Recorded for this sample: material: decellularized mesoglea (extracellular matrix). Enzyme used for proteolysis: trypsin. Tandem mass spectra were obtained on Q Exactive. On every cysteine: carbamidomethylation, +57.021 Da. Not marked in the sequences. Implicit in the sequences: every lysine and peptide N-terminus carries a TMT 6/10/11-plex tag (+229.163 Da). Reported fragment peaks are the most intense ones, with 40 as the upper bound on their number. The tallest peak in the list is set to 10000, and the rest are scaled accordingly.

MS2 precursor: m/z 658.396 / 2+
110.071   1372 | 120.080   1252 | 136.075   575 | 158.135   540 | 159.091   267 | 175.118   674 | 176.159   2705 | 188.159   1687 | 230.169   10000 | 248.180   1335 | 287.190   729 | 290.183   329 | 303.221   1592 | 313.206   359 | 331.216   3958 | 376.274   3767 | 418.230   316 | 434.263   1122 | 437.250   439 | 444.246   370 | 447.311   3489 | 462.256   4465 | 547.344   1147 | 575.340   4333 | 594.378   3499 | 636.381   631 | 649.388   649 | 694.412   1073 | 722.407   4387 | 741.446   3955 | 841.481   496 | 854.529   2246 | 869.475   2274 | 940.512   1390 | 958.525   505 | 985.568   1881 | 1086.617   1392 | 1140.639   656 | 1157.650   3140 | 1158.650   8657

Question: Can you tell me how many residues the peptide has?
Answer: 7 residues long.

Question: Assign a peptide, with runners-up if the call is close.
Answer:
1. TMLFFAK, secure, 99%

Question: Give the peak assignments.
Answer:
  120.080 imm(F)
  230.169 whole tag
  303.221 a1
  331.216 b1
  376.274 y1
  434.263 a2
  444.246 b2-H2O
  447.311 y2
  462.256 b2
  547.344 a3
  575.340 b3
  594.378 y3
  649.388 prec-H2O++
  694.412 a4
  722.407 b4
  741.446 y4
  841.481 a5
  854.529 y5
  869.475 b5
  940.512 b6
  985.568 y6

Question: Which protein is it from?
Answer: Dipeptidyl-peptidase IV (NEMVEDRAFT_v1g197301, A7RHS0), residues 381 to 387.